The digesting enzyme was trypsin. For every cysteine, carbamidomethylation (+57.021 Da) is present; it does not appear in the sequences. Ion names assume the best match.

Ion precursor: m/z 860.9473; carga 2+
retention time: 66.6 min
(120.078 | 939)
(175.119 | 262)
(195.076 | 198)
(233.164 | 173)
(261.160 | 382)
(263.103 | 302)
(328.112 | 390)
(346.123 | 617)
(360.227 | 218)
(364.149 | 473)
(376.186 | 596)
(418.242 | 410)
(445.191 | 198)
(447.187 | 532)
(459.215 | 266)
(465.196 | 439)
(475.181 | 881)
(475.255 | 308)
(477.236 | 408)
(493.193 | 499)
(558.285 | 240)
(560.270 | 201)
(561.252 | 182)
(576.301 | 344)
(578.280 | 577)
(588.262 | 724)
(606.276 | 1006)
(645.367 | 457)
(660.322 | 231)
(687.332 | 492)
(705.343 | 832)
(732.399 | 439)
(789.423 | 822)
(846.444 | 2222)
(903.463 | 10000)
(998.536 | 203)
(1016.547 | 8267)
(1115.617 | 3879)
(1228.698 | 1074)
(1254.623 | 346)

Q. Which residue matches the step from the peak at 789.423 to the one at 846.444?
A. The interval measures 57.021 and matches glycine (G), residue mass 57.021.

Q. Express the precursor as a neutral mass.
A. 1719.880 Da, obtained as 2 × (m/z − 1.00728).

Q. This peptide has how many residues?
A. Number of residues: 18.

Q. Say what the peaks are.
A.
m/z 175.119: y1
m/z 418.242: y4
m/z 645.367: y7
m/z 732.399: y8
m/z 789.423: y9
m/z 846.444: y10
m/z 903.463: y11
m/z 1016.547: y12
m/z 1115.617: y13
m/z 1228.698: y14
m/z 346.123: b3
m/z 493.193: b4
m/z 606.276: b5
m/z 705.343: b6
m/z 998.536: y12-H2O
m/z 328.112: b3-H2O
m/z 475.181: b4-H2O
m/z 588.262: b5-H2O
m/z 687.332: b6-H2O
m/z 465.196: a4
m/z 578.280: a5
m/z 233.164: int(FL-CO)
m/z 261.160: int(FL)
m/z 263.103: int(DF)
m/z 360.227: int(FLV)
m/z 364.149: int(TDF)
m/z 376.186: int(DFL)
m/z 475.255: int(DFLV)
m/z 477.236: int(TDFL)
m/z 120.078: imm. F

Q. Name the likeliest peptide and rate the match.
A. {"ETDFLVIGGGSGGIATAR": "confident, 99%"}

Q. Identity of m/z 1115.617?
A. The peak at m/z 1115.617 is the ion y13, which here means the last 13 residues (VIGGGSGGIATAR), charge 1+.

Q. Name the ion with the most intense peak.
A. The peak at m/z 903.463 is the ion y11, which here means the last 11 residues (GGGSGGIATAR), charge 1+.

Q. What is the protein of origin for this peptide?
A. Glutathione reductase (SMACR_04094, A0A8S8ZM05), residues 42 to 59.